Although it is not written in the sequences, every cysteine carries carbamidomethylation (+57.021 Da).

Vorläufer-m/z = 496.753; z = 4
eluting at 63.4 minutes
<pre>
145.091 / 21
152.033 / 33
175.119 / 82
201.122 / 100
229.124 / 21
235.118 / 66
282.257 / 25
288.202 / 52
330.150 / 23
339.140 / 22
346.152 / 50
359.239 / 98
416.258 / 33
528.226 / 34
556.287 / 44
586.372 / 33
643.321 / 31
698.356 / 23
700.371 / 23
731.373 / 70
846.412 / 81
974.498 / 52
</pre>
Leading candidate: GQDLTALSSHKDWEQIR
Estimated probability: 0.99
Modified residues: none
Chemical formula: C85H134N26O29
Monoisotopic mass: 1982.9810 Da
Neutral mass: 1982.983 Da
Order not shown by the fragments: G1-L7, W13-E14
Peak identities: {"175.119": "y1", "201.122": "internal LS", "288.202": "y2", "416.258": "y3", "556.287": "y8^2", "643.321": "y10^2", "731.373": "y5", "846.412": "y6", "974.498": "y7"}

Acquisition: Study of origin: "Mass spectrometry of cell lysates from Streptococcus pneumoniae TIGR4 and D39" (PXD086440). Species listed for the study: Streptococcus pneumoniae TIGR4 and Streptococcus pneumoniae D39. Sample conditions: strain: TIGR4; genotype: wild type; material: cell lysate; extract: size-exclusion fractions 4-5, >10 kDa, SDS-PAGE band. The proteins had been digested by trypsin. The peptides were measured on Q Exactive HF.